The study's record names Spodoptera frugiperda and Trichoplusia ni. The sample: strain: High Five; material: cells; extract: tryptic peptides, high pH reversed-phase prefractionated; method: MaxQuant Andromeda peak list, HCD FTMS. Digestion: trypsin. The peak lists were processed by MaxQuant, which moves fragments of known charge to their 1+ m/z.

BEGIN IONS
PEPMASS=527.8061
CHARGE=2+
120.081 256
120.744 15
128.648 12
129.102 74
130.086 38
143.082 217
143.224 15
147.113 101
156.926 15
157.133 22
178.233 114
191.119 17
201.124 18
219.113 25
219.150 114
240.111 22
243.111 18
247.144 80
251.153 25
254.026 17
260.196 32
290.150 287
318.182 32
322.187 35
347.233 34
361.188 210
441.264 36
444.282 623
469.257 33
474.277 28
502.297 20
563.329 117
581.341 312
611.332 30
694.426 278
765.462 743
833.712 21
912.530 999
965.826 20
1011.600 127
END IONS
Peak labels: 147.113 y(1), 260.196 y(2), 347.233 y(3), 444.282 y(4), 581.341 y(5), 694.426 y(6), 765.462 y(7), 912.530 y(8), 143.082 b(1), 290.150 b(2), 361.188 b(3), 474.277 b(4), 611.332 b(5), 129.102 y(1)-18, 130.086 y(1)-17, 563.329 y(5)-18, 191.119 internal FA-28, 201.124 internal SL, 219.113 internal FA, 251.153 internal LH, 322.187 internal ALH, 469.257 internal FALH, 120.081 imm(F)
Interpretation: [Carbamyl]-VFALHPSLK (0.85)
Molecular formula: C50H79N13O12; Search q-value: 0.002; Neutral mass: 1053.598 Da; Stretches of unproven order: none